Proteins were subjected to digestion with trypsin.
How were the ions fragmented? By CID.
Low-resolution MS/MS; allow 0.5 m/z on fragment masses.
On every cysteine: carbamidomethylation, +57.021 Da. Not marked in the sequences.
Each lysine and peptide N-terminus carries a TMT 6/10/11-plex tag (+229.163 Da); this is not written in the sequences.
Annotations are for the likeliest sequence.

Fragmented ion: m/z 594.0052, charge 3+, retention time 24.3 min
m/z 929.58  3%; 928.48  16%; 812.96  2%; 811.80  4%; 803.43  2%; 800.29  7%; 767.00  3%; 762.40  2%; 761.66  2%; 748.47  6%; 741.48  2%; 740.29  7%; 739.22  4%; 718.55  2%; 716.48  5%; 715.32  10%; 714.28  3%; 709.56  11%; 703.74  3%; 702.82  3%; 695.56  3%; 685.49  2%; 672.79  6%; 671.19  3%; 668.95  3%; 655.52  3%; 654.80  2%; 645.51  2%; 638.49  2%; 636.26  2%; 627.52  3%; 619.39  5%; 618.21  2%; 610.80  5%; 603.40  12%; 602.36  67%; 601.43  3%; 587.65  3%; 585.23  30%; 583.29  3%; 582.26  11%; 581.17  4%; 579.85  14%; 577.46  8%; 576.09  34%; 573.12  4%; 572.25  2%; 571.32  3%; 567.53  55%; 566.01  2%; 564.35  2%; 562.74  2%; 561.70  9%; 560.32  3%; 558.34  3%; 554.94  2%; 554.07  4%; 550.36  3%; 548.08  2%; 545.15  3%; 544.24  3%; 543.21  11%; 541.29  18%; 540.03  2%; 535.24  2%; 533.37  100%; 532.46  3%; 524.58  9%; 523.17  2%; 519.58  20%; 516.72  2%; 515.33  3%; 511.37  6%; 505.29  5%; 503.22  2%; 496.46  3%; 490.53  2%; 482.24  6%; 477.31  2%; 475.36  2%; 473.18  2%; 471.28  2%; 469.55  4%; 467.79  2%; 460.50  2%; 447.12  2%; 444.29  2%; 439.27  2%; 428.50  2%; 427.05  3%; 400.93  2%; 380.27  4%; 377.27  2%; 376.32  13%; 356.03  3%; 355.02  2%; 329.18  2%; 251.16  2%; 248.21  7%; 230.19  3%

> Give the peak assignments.
376.32,y1+ +K
505.29,y2+ +E
602.36,y3+ +P
715.32,y4+ +L
543.21,b3+ +VVD
800.29,b5+ +QE
928.48,b6+ +Q
533.37,b7++ +H
585.23,y3-NH3+
524.58,b7-H2O++ or b7-NH3++
377.27,y1+ iso1
544.24,b3+ iso1
603.40,y3+ iso1
716.48,y4+ iso1
929.58,b6+ iso1

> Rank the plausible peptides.
VVDQEQHLPEK
Posterior probability: 0.99

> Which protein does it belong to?
Intermembrane lipid transfer protein VPS13A (VPS13A, Q96RL7), residues 125 to 135.